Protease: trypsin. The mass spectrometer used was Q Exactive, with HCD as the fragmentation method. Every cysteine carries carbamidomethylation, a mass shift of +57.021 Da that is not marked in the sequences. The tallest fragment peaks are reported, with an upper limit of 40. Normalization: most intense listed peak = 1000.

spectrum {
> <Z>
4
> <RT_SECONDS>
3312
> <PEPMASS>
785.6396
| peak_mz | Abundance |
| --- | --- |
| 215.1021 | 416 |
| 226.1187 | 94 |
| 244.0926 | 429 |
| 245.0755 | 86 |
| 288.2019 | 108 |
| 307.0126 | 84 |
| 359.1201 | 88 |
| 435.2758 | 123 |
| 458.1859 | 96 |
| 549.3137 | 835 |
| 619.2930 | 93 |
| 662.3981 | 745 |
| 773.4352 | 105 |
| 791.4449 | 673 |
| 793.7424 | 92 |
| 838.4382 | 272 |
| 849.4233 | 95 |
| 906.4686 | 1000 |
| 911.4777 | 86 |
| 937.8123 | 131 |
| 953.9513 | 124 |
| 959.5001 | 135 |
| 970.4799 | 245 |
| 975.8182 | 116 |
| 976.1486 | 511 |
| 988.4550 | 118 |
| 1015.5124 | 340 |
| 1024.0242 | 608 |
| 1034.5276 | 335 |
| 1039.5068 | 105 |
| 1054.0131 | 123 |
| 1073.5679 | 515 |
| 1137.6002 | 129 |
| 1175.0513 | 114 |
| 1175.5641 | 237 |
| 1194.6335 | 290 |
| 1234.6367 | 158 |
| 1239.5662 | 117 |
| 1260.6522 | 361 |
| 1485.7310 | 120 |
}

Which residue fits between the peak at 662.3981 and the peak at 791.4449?
Difference 129.0468, in line with glutamate (E) (residue mass 129.0426).

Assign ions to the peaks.
288.2019 [y2], 435.2758 [y3], 549.3137 [y4], 662.3981 [y5], 791.4449 [y6], 906.4686 [y7], 1034.5276 [y8], 1234.6367 [y10], 838.4382 [y14^2+], 959.5001 [y16^2+], 1024.0242 [y17^2+], 1073.5679 [y18^2+], 1137.6002 [y19^2+], 1194.6335 [y20^2+], 975.8182 [y25^3+], 215.1021 [b2], 458.1859 [b5], 1175.0513 [b21^2+], 1239.5662 [b22^2+], 773.4352 [y6-H2O], 1015.5124 [y17-NH3^2+], 988.4550 [b18-NH3^2+], 244.0926 [int. QD], 245.0755 [int. DE]

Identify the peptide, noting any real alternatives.
- DVDGAYMNKVELEARVDSLQDEINFLR (99%)

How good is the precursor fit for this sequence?
The calculated m/z equals 785.6396; accordingly, the error equals 0.0 ppm.

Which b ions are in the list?
b2, b5, b21 and b22.